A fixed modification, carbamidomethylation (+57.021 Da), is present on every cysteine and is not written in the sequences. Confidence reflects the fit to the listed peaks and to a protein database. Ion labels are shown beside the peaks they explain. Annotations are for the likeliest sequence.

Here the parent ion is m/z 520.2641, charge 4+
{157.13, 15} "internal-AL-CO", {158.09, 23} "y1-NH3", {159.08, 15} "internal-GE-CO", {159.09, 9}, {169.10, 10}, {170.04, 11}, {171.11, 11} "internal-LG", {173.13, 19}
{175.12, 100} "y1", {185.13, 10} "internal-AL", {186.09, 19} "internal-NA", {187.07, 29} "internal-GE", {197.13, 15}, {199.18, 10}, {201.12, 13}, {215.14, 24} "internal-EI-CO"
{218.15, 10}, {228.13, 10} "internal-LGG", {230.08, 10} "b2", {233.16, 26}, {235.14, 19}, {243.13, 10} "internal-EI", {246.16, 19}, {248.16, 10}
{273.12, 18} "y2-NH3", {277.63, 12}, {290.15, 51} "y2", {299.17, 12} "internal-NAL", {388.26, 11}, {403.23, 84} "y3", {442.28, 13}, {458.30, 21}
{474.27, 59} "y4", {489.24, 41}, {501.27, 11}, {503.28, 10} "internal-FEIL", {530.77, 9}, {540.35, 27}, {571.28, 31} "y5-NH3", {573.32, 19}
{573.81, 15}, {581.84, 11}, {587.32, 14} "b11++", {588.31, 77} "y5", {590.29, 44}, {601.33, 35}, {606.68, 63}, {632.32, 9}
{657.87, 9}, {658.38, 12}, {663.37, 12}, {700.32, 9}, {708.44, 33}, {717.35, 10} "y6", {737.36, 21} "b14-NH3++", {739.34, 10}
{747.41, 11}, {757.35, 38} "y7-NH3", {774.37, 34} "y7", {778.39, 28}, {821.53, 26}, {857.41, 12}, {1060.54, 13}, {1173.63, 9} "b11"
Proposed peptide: DNKKFEILGGAMGENALDR
Match probability: 0.99
Other possibilities: nothing close
Modified residues: none
Calculated mass: 2077.0262 Da
Precursor mass error: +0.5 ppm
Matched intensity: 52%
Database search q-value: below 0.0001
From protein: Large ribosomal subunit protein uL10 (rplJ, Q5LMQ3)
Residues: 99-117
Species: Ruegeria pomeroyi
Residues whose order the peaks leave open: D1-N2, K3-A11
Probable second peptide in the scan: KGALAVPALFTGGEAR (3+, m/z 519.96): y2 246.16, y5 489.24, b6 540.35, y6 590.29, b8 708.44, b9 821.53

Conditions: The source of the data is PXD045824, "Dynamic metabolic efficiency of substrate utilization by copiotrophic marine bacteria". The study's record names Alteromonas macleodii and Ruegeria pomeroyi DSS-3. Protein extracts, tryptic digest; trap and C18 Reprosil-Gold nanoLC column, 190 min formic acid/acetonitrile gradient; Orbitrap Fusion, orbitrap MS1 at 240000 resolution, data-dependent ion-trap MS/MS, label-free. The sample: strain: DSS-3; material: cells; medium: glucose + acetate. Digest: trypsin. Measured on Orbitrap Fusion.